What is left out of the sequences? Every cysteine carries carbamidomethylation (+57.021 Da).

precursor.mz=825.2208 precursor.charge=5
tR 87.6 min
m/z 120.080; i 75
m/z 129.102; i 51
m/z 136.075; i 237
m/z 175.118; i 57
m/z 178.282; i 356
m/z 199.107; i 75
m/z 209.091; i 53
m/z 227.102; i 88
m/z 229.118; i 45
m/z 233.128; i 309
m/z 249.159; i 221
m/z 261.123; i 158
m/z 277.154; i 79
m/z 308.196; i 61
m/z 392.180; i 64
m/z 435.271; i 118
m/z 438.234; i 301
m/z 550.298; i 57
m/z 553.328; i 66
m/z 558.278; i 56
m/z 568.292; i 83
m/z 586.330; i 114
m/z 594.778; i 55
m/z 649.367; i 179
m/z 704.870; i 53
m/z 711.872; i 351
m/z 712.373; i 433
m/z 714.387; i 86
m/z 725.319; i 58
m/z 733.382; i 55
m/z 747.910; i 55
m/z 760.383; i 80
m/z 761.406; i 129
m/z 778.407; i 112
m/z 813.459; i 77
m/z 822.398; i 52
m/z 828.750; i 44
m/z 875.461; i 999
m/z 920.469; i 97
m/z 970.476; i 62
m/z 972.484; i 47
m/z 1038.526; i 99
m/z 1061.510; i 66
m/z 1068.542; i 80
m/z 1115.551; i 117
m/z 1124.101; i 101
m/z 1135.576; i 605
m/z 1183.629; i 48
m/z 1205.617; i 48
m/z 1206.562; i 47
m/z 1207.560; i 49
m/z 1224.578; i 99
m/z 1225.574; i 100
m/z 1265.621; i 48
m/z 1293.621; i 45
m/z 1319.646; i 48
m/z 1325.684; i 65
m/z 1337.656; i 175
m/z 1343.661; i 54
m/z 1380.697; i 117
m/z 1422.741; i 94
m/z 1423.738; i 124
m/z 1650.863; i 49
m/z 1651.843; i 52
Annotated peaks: 175.118 = y1, 435.271 = y3, 550.298 = y4, 649.367 = y5, 778.407 = y6, 875.461 = y7, 438.234 = y7^2, 1038.526 = y8, 1135.576 = y9, 568.292 = y9^2, 277.154 = b2, 392.180 = b3, 1224.578 = b11, 1337.656 = b12, 920.469 = b25^3, 1115.551 = b30^3, 1206.562 = b11-H2O, 1319.646 = b12-H2O, 249.159 = a2, 199.107 = EP-CO internal, 209.091 = EP-H2O internal, 227.102 = EP internal, 229.118 = LD internal, 233.128 = PY-CO internal, 261.123 = PY internal, 308.196 = LPP internal, 120.080 = imm. F, 136.075 = imm. Y, 1207.560 = b11-H2O M+1, 1225.574 = b11 M+1
Candidate sequences:
#1 YLDSVTNKDSTLPPIPHLHSLLSDDVEPYPEVDIFR 0.90
Calculated mass: 4121.0633 Da
Cleavages seen: 13 of 35
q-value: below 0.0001
From protein: TBC1 domain family member 9 (TBC1D9, Q6ZT07)
Protein's organism: Homo sapiens
Measured neutral mass: 4121.068 Da
Order not shown by the fragments: Y1-L2, S4-T11, P13-D25, V26-E27, I34-F35

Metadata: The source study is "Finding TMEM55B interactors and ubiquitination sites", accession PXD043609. Derived from Homo sapiens. Conditions of this sample: strain: U2OS; material: cells; genotype: overexpression of TMEM55B-GFP; extract: GFP immunoprecipitation, gel bands. Proteins were proteolysed with trypsin. Instrument used: Orbitrap Fusion Lumos. Fragmentation used: HCD.